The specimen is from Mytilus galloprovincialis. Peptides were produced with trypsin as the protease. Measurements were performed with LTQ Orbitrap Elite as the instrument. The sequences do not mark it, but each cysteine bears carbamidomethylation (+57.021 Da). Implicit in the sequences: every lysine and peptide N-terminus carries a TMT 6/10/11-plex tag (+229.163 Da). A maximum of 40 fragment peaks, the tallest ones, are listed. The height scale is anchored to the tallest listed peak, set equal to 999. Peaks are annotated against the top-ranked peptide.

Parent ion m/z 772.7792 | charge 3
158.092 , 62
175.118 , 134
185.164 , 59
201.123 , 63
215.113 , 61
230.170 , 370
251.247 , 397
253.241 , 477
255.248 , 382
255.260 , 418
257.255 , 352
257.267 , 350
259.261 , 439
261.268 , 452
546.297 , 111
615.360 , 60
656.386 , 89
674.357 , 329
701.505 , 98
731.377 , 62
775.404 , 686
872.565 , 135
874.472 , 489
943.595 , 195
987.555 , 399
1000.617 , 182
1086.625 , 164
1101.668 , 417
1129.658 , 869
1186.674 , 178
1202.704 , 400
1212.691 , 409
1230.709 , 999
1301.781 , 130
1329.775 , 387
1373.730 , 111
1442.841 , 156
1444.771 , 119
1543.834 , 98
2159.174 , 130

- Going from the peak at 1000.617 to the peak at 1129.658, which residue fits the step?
  Peak-to-peak difference 129.041; matches glutamate (E), residue mass 129.043.

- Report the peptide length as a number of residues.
  Number of residues: 20.

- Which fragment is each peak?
  175.118 is y1; 546.297 is y6; 674.357 is y8; 775.404 is y9; 874.472 is y10; 987.555 is y11; 1086.625 is y12; 1373.730 is y15; 1444.771 is y16; 1543.834 is y17; 872.565 is b4; 943.595 is b5; 1000.617 is b6; 1129.658 is b7; 1230.709 is b8; 1329.775 is b9; 158.092 is y1-NH3; 215.113 is y2-NH3; 1212.691 is b8-H2O; 656.386 is b9-H2O++; 1101.668 is a7; 1202.704 is a8; 1301.781 is a9; 201.123 is int TV; 230.170 is cleaved tag

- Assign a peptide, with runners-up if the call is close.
  * AKDVAGETVLVTGAGSGIGR | 99%

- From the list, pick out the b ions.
  b4, b5, b6, b7, b8 and b9.